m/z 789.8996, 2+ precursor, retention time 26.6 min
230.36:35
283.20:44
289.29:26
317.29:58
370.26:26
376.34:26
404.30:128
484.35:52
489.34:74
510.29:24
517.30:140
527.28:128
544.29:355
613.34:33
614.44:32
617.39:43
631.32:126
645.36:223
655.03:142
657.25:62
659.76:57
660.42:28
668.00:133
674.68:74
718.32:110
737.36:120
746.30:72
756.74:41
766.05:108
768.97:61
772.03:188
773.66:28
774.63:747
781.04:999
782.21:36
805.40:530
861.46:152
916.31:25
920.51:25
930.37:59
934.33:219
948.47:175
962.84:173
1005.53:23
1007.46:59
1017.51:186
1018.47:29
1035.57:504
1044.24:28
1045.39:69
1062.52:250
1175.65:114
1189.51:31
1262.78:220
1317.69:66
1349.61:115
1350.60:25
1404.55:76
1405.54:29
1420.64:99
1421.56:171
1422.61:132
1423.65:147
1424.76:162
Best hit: (+229.16)-SSLQESSSPGQSR
Certainty: 99%
Next best: none
Chemical formula: C60[13C]4H108N19[15N]O26
Theoretical neutral mass: 1577.7848 Da
Precursor error: -0.1 ppm
Share of listed intensity explained: 70%
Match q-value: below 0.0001
Protein match: TATA element modulatory factor (Tmf1, B9EKI3)
Protein positions: 131-143
Observed mass: 1577.785 Da
Order not fixed by the main ion series: P9-G10
Ion assignments: {"544.29": "y5", "631.32": "y6", "718.32": "y7", "805.40": "y8", "934.33": "y9", "1062.52": "y10", "1175.65": "y11", "1262.78": "y12", "317.29": "b1", "404.30": "b2", "517.30": "b3", "645.36": "b4", "774.63": "b5", "861.46": "b6", "948.47": "b7", "1035.57": "b8", "1189.51": "b10", "1317.69": "b11", "1404.55": "b12", "527.28": "y5-NH3", "613.34": "y6-H2O", "1045.39": "y10-NH3", "1017.51": "b8-H2O", "289.29": "a1", "376.34": "a2", "489.34": "a3", "617.39": "a4", "920.51": "a7", "1007.46": "a8", "781.04": "p-H2O²⁺", "1405.54": "b12 isotope"}

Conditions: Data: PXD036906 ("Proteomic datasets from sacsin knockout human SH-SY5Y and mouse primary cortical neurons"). Organism(s): Mus musculus. Enzymatic digestion was performed using trypsin. Fragment ions were generated by CID. Fragments were measured at unit resolution, so match them within 0.5 m/z.